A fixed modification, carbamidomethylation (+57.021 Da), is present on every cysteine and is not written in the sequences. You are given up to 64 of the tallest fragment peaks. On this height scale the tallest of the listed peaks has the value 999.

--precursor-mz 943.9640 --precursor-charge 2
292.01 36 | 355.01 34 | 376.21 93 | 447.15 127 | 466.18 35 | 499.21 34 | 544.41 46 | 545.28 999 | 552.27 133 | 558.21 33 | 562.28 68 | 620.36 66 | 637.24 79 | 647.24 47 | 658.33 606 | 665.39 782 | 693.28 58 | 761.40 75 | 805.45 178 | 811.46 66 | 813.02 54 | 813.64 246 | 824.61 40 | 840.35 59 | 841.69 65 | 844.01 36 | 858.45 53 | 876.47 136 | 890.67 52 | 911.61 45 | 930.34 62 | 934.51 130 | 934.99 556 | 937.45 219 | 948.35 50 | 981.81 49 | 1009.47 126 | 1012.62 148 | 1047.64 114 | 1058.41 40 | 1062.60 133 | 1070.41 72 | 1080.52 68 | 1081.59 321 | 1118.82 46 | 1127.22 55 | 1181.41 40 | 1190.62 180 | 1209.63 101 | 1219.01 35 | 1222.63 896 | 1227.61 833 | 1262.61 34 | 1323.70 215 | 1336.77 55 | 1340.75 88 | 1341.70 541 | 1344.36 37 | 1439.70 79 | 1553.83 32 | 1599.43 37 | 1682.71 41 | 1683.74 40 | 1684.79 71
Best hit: LFYGALPGEVFMDASNR
Estimated probability: 0.99
Chemical formula: C86H127N21O25S; Theoretical neutral mass: 1885.9033 Da; Mass error: +5.4 ppm; Share of listed intensity explained: 41%; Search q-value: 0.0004; Organism: Desulfococcus multivorans; Precursor neutral mass: 1885.913 Da; Residues whose order the peaks leave open: L1-A5, P7-E9, S15-R17
Fragment assignments: 376.21 (y_3); 447.15 (y_4); 544.41 (y_5-H2O); 545.28 (y_5-NH3); 552.27 (b_5); 562.28 (y_5); 647.24 (b_6-H2O); 665.39 (b_6); 693.28 (y_6); 840.35 (y_7); 934.99 (p-H2O(2+)); 948.35 (b_9); 1047.64 (b_10); 1222.63 (y_11); 1684.79 (a_16)

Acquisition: The sample analysed here came from Desulfococcus multivorans DSM 2059. The sample: strain: 1be1 (DSM 2059); material: cells; extract: whole-cell lysate, tryptic digest (soluble proteins, shotgun). Proteins were digested with trypsin. The mass spectrometer was Bruker Daltonics amaZon series. Expect fragment mass errors of up to 0.5 m/z.